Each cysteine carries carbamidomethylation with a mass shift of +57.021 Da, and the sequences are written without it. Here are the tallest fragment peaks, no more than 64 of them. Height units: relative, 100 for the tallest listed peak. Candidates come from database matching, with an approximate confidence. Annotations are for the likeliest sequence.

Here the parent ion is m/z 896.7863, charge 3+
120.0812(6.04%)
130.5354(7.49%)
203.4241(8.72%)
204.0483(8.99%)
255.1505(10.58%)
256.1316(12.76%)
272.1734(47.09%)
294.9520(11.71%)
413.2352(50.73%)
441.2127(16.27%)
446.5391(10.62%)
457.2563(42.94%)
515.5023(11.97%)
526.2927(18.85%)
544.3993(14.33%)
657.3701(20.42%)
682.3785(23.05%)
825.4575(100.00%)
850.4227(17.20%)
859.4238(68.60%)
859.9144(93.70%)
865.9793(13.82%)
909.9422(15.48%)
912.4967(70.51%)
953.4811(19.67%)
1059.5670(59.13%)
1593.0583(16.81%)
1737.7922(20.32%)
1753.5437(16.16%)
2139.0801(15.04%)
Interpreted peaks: 272.1734 y2 +PR, 457.2563 y4 +GQ, 657.3701 y6 +SI, 825.4575 y8 +PA, 413.2352 y8 2+, 912.4967 y9 +S, 1059.5670 y10 +F, 859.4238 y17 2+, 909.9422 y18 2+ +T, 953.4811 y19 2+ +S, 526.2927 b5, 682.3785 b7 +GV, 255.1505 y2-NH3, 850.4227 y17-H2O 2+, 256.1316 int(TPG), 441.2127 int(PGTGQ), 120.0812 F immonium
Candidates:
  Q[Deamidated]SPLVGVTSTPGTGQSMFSPASIGQPR: 90%
Chemical formula: C115H186N32O40S | Precursor error: +5.4 ppm | Matched intensity: 71% | Cleavages seen: 11 of 26 | Protein: Nucleoporin NUP35 (NUP35, Q8NFH5) | Position in protein: 120-146 | Organism: Homo sapiens | Observed mass: 2687.337 Da | Residues the ladder does not order: Q1-V5, G6-V7, P11-M17, P20-A21, S22-I23, G24-Q25, P26-R27

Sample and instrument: The origin of the sample is Homo sapiens. Dissociation method: HCD.